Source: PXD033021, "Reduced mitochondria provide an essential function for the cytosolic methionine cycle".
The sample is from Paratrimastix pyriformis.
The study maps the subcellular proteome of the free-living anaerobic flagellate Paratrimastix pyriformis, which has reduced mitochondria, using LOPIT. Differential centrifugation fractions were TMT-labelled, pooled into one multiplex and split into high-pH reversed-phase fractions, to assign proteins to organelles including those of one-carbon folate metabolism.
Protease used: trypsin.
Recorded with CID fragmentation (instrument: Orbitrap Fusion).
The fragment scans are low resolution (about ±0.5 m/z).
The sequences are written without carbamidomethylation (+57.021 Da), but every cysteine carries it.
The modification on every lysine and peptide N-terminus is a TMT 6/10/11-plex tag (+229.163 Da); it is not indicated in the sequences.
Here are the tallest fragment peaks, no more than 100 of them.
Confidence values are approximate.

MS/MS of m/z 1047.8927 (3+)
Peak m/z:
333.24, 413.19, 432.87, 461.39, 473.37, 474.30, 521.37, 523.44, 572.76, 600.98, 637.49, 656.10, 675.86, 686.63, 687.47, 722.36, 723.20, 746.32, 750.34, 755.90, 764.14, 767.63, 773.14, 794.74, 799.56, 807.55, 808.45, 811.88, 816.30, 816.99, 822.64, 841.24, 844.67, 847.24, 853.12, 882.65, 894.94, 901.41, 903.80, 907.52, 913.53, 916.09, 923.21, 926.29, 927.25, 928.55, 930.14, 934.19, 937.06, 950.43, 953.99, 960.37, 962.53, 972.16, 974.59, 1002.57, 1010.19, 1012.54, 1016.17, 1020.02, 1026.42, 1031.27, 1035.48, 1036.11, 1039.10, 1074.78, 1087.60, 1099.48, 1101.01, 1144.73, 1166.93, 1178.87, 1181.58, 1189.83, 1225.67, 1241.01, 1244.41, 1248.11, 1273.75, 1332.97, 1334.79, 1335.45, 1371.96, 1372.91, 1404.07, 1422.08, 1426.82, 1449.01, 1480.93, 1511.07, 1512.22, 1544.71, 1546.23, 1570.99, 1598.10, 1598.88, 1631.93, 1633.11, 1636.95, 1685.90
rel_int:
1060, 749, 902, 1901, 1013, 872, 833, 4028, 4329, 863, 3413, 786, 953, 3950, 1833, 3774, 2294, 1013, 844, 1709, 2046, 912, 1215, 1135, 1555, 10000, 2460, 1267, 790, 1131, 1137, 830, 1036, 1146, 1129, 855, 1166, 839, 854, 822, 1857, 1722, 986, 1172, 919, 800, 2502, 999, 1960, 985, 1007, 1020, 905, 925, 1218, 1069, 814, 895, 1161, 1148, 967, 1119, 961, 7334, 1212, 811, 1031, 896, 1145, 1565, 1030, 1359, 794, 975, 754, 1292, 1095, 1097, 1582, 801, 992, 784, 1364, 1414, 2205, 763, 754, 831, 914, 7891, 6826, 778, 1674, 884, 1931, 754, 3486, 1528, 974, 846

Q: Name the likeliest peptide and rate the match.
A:
1. DLPQQYAVEVATSPDGPALLTATLGASAR | 99%

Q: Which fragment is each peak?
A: 333.24 [y3], 461.39 [y5], 523.44 [b7^2+], 572.76 [y12^2+ or b8^2+], 637.49 [b9^2+], 799.56 [y17^2+], 913.53 [b15-H2O^2+], 974.59 [b6], 1144.73 [y12 or b8], 1189.83 [b21-H2O^2+], 1273.75 [b9], 1372.91 [b10], 1426.82 [b11-NH3], 1449.01 [b27^2+], 1511.07 [y16], 1512.22 [y16 iso1], 1598.10 [y17], 1631.93 [b13], 1633.11 [b13 iso1]

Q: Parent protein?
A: DNA double-strand break repair Rad50 ATPase (PAPYR_7338, A0ABQ8UHA0), residues 1515 to 1543.

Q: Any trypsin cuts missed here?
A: No, none.

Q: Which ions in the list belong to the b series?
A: b6, b7, b9, b10, b13 and b27.